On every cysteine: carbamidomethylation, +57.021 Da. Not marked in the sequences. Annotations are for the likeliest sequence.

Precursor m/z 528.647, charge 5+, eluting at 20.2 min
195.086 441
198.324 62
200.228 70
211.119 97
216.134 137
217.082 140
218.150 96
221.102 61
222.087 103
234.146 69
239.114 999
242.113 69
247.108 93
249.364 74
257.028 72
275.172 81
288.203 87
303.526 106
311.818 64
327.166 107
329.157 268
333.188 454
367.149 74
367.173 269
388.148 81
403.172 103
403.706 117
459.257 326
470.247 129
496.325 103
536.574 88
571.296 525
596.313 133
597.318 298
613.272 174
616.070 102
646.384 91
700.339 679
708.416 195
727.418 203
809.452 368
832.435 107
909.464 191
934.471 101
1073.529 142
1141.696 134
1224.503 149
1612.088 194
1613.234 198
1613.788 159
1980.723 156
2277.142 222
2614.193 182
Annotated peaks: 333.188 y3+ +ASR, 470.247 y4+ +H, 571.296 y5+ +T, 700.339 y6+ +E, 239.114 b2+ +TH, 367.173 b3+ +Q, 221.102 b2-H2O+, 613.272 b5-H2O+, 211.119 a2+
Best hit: THQYTTPVHGEQTDESKETHASR 90%
Explained intensity: 35%; Bond coverage: 6 of 22; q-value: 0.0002; Observed mass: 2638.199 Da; Residues the ladder does not order: T1-H2, Y4-K17, A21-R23

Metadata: The sample comes from Schistosoma mansoni. The sample: material: esophageal fragment; time: adult, 45 days after mouse infection. The protease used was trypsin.